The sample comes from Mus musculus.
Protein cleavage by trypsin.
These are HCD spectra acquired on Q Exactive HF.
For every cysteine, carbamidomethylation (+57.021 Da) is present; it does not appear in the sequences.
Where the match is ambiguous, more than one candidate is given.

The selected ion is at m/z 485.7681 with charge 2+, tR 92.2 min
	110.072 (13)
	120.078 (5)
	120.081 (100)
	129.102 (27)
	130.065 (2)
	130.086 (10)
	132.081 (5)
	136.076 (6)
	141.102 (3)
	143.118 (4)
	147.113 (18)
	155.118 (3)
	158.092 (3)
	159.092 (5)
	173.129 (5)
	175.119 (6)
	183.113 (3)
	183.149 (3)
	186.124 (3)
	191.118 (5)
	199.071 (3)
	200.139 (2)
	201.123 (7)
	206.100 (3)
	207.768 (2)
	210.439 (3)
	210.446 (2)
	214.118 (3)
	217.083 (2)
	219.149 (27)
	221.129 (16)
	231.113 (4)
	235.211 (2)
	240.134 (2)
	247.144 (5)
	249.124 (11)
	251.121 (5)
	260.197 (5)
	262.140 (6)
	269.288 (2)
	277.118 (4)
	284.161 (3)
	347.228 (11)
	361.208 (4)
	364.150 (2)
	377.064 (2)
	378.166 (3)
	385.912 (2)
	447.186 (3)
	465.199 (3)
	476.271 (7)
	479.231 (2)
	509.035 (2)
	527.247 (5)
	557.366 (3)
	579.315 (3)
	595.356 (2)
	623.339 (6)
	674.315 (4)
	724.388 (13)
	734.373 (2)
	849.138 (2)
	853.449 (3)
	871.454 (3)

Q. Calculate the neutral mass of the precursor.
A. 969.522 Da, from (m/z − 1.00728) × 2.

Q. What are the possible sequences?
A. VFTFESLK [99%]

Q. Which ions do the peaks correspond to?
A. 120.081 is imm. F; 129.102 is y1-H2O; 130.086 is y1-NH3; 147.113 is y1; 173.129 is int. SL-CO; 183.113 is int. SL-H2O; 199.071 is int. ES-H2O; 201.123 is int. SL; 217.083 is int. ES; 219.149 is a2; 221.129 is int. FT-CO; 231.113 is int. FT-H2O; 247.144 is b2; 249.124 is int. FT; 260.197 is y2; 277.118 is int. FE; 347.228 is y3; 364.150 is int. FES; 378.166 is int. TFE; 465.199 is int. TFES; 476.271 is y4; 623.339 is y5; 724.388 is y6; 853.449 is y7-H2O; 871.454 is y7

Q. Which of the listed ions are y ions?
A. y1, y2, y3, y4, y5, y6 and y7.